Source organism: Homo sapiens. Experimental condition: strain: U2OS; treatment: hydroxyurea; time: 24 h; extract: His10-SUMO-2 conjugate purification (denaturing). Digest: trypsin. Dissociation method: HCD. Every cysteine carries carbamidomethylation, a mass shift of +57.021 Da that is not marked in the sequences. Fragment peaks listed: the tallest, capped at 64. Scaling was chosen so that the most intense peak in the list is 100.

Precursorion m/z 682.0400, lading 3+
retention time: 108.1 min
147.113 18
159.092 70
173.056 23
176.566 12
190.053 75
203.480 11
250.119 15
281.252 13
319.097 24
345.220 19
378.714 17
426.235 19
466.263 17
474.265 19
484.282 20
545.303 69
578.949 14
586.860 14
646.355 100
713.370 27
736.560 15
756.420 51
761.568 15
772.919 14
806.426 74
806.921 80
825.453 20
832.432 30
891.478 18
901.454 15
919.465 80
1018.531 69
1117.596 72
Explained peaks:
345.220,y3 +IGR
474.265,y4 +E
545.303,y5 +A
646.355,y6 +T
832.432,y7 +W
919.465,y8 +S
1018.531,y9 +V
1117.596,y10 +V
713.370,b7
901.454,y8-H2O
484.282,b5-H2O
426.235,int(PNTI)
159.092,immonium W
Interpretation: LSTTVPNTIVVSWTAEIGR
Certainty: 99%
Formula: C91H150N24O29; Error: -0.9 ppm; Explained intensity: 53%; Precursor neutral mass: 2043.098 Da; Residues whose order the peaks leave open: L1-N7, T8-I9, I17-R19